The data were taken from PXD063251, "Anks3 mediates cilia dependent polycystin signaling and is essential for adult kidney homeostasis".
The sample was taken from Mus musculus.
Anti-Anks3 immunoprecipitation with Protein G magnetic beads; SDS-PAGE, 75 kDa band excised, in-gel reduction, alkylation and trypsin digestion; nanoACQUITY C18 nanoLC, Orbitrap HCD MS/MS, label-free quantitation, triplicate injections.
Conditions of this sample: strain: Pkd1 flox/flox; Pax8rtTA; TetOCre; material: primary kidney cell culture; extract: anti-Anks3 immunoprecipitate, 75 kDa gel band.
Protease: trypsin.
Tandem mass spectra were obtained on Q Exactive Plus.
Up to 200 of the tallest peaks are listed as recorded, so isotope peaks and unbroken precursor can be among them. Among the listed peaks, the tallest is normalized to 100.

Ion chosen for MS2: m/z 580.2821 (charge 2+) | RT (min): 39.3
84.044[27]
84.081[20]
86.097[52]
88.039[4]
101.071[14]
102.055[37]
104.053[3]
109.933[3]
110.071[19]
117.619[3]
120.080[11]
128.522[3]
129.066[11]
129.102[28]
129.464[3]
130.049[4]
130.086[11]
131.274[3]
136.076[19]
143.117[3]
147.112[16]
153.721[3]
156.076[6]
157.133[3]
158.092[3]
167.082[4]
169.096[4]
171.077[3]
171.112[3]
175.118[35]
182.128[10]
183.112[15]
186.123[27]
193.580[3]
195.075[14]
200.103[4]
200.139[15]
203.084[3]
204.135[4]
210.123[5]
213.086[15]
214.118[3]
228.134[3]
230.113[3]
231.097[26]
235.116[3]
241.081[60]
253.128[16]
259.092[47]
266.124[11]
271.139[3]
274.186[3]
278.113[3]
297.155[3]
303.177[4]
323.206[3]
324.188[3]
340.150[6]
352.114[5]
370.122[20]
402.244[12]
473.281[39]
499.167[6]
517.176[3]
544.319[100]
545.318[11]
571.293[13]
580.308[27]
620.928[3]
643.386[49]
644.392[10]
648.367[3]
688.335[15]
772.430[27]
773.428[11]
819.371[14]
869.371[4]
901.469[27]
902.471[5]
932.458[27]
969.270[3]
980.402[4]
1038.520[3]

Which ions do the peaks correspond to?
175.118 -> y1, 274.186 -> y2, 402.244 -> y3, 473.281 -> y4, 544.319 -> y5, 643.386 -> y6, 772.430 -> y7, 901.469 -> y8, 259.092 -> b2, 517.176 -> b4, 158.092 -> y1-NH3, 241.081 -> b2-H2O, 370.122 -> b3-H2O, 499.167 -> b4-H2O, 102.055 -> a1, 231.097 -> a2, 143.117 -> int VA-CO, 171.112 -> int VA, 200.103 -> int AQ, 200.139 -> int QV-CO, 228.134 -> int QV, 271.139 -> int AAQ, 84.044 -> imm E-H2O, 101.071 -> imm Q, 545.318 -> y5 isotope, 644.392 -> y6 isotope, 773.428 -> y7 isotope, 902.471 -> y8 isotope

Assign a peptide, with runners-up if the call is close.
- EEEEVAAQVR (0.99)

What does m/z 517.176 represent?
You are looking at b4 at m/z 517.176, which corresponds to the first 4 residues (EEEE), charge 1+.

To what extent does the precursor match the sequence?
With a calculated m/z of 580.2831, the error comes to -1.8 ppm.

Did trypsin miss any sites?
No missed sites.

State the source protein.
High mobility group protein 2-like 1 (Hmgxb4, Q80Y32), residues 43 to 52.